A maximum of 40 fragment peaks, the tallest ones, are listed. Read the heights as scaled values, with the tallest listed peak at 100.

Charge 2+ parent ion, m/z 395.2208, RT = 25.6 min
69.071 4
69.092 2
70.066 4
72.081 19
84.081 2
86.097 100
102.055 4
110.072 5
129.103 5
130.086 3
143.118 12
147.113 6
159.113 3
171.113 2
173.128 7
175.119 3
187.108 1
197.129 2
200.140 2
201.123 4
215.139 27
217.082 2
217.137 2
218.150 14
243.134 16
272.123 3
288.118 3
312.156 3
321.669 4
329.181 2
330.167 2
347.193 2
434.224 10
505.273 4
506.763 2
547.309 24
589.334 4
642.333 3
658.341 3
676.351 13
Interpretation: IEISEAK
Match confidence: 99%
Could also be: nothing close
Modified residues: none; Formula: C34H60N8O13; Matched intensity: 73%; Cleavages seen: 6 of 6; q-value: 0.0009; Neutral mass: 788.427 Da; Order not fixed by the main ion series: none
Fragment ions: 84.081 = imm(K-NH3), 86.097 = imm(L/I), 102.055 = imm(E), 129.103 = y1-H2O, 130.086 = y1-NH3, 147.113 = y1, 200.140 = y2-H2O, 201.123 = y2-NH3, 215.139 = a2, 217.082 = int SE, 218.150 = y2, 243.134 = b2, 288.118 = int SEA, 329.181 = y3-H2O, 330.167 = y3-NH3, 347.193 = y3, 434.224 = y4, 547.309 = y5, 658.341 = y6-H2O, 676.351 = y6

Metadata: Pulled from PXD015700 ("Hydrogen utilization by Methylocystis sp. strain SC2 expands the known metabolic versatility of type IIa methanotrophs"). Sample species: Methylocystis hydrogenophila. The sample: strain: SC2; material: cells. The digestion used trypsin. Data were collected on Q Exactive.